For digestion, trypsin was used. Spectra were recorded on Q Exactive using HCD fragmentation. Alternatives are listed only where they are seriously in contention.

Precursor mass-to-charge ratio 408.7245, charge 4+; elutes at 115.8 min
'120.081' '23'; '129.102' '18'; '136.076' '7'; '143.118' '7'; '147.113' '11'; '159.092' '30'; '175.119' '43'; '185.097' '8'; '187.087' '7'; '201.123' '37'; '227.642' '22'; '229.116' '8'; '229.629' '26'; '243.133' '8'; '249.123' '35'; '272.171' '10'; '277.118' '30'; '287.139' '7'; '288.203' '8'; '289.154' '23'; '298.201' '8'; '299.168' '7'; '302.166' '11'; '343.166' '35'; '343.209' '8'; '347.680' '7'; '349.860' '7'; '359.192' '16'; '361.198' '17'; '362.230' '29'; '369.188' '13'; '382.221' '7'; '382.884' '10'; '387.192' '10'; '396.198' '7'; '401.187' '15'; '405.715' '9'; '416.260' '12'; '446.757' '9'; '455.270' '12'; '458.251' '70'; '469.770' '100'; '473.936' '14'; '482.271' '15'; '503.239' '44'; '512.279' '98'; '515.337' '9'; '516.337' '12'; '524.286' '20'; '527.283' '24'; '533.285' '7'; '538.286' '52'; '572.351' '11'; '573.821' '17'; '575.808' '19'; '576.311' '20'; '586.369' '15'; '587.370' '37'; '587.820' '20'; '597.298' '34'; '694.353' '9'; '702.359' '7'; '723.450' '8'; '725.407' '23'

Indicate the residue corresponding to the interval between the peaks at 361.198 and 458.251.
The spacing of 97.053 matches proline (P), whose residue mass is 97.053.

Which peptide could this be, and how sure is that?
PDRLPDGRPAVPWR (99%)

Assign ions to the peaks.
- 159.092: immonium W
- 175.119: y1+
- 185.097: b3++
- 229.629: y3++
- 347.680: b6++
- 359.192: b10+++
- 361.198: y2+
- 369.188: b3+
- 382.221: internal-GRPA
- 458.251: y3+
- 469.770: y8++
- 473.936: y12+++
- 482.271: b4+
- 512.279: y13+++
- 527.283: y9++
- 538.286: b10++
- 575.808: y10++
- 576.311: y10++ isotope
- 587.820: b11++
- 694.353: b6+
- 725.407: y6+

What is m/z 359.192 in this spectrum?
The ion b10+++ gives the peak at m/z 359.192; it corresponds to the first 10 residues (PDRLPDGRPA), charge 3+.

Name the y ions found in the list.
y1, y2, y3, y6, y8, y9, y10, y12 and y13.

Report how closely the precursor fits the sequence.
The calculated m/z equals 408.7246; accordingly, the error equals -0.2 ppm.